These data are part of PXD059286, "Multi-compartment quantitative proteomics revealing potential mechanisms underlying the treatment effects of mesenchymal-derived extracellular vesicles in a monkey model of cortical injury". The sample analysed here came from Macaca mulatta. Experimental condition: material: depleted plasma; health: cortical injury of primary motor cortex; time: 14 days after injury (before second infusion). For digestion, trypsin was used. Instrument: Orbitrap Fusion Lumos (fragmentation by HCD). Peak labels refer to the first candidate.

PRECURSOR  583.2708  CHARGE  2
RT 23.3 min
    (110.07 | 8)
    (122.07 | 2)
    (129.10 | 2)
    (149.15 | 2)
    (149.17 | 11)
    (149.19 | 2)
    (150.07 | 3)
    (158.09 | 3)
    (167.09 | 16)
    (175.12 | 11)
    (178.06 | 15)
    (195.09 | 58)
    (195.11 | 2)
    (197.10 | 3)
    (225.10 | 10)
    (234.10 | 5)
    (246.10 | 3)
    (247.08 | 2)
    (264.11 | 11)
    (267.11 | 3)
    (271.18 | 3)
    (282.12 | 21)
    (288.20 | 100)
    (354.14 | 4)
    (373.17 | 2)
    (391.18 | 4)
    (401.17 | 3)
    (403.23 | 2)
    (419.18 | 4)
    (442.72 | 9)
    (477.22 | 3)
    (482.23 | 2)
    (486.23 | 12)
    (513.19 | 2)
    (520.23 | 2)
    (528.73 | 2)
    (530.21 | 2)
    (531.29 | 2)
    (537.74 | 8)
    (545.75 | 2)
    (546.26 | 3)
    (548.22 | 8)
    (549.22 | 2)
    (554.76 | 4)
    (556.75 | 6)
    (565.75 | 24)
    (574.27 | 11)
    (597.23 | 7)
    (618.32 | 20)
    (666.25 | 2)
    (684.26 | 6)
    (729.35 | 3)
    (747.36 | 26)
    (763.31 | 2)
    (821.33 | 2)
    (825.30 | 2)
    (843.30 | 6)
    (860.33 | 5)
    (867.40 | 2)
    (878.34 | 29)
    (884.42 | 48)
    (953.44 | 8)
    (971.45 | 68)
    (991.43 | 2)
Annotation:
y1 +R 175.12
y2 +L 288.20
y3 +D 403.23
y4 +Q 531.29
y5 +S 618.32
y6 +E 747.36
y7 +H 884.42
y7^2 442.72
y8 +S 971.45
y8^2 486.23
y9^2 +H 554.76
b2 +GH 195.09
b3 +S 282.12
b4 +H 419.18
b5 +E 548.22
b7 +SQ 763.31
b8 +D 878.34
b9 +L 991.43
y1-NH3 158.09
y2-NH3 271.18
y6-H2O 729.35
y7-NH3 867.40
y8-H2O 953.44
y8-H2O^2 477.22
y9-H2O^2 545.75
b3-H2O 264.11
b4-H2O 401.17
b5-H2O 530.21
b8-H2O 860.33
a2 167.09
a4 391.18
a5 520.23
prec-H2O^2 574.27
int(HS-CO) 197.10
int(HS) 225.10
int(HE) 267.11
int(SHE) 354.14
imm H 110.07
Match: GHSHESQDLR (99%)
Mods: none
Formula: C46H72N18O18
Precursor error: -0.1 ppm
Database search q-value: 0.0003
Observed mass: 1164.527 Da
Order not fixed by the main ion series: none